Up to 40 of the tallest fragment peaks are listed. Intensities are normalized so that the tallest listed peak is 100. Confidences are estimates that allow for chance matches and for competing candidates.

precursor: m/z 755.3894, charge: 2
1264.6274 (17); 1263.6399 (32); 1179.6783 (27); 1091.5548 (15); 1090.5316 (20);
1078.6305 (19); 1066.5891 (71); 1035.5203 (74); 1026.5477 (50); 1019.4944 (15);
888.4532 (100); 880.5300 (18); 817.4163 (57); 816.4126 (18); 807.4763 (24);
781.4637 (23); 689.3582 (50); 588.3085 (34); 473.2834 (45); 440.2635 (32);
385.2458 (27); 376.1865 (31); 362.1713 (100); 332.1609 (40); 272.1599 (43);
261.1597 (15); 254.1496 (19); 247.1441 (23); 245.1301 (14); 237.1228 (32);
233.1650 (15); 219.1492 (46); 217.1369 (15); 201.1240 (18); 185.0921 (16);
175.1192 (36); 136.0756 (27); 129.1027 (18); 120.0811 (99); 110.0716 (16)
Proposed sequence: VFDLFAQTDGQIR, 99%
Modified residues: none; Elemental formula: C68H104N18O21; Precursor mass error: +1.3 ppm; Intensity explained: 54%; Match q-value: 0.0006
Assignments: 175.1192 y1, 473.2834 y4, 588.3085 y5, 689.3582 y6, 817.4163 y7, 888.4532 y8, 1035.5203 y9, 1263.6399 y11, 247.1441 b2, 362.1713 b3, 219.1492 a2, 233.1650 int LF-CO, 261.1597 int LF, 376.1865 int FDL, 120.0811 Imm-F

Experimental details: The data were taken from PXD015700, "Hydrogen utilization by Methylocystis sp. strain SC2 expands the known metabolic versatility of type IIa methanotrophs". The sample under study is from Methylocystis hydrogenophila. Digestion protease: trypsin. Instrument = Q Exactive.